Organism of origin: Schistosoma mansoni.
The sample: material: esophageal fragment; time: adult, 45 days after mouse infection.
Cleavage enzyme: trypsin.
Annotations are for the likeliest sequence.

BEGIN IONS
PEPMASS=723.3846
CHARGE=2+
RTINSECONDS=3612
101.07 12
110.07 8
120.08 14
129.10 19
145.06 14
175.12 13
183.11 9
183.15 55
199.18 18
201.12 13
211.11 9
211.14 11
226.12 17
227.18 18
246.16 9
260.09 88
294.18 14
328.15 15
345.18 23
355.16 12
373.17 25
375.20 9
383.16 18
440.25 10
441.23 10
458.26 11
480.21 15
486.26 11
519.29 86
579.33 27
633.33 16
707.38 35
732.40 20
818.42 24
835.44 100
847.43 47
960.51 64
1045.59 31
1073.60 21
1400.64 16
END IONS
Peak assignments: immonium Q (101.07), immonium F (120.08), y1-H2O (129.10), b2 (145.06), internal-LL-CO (199.18), internal-PQ (226.12), internal-LL (227.18), b3 (260.09), y2 (294.18), a4 (345.18), b4-H2O (355.16), b4 (373.17), a5 (458.26), b5 (486.26), y4 (519.29), y5 (633.33), y6 (732.40), y7 (847.43), y8 (960.51), y9 (1073.60)
Proposed sequence: SGDLLLDVNPQFK
Confidence in the match: secure
Next best: none close
Chemical formula: C65H104N16O21; Intensity explained: 56%; Cleavages seen: 9 of 12; Measured neutral mass: 1444.755 Da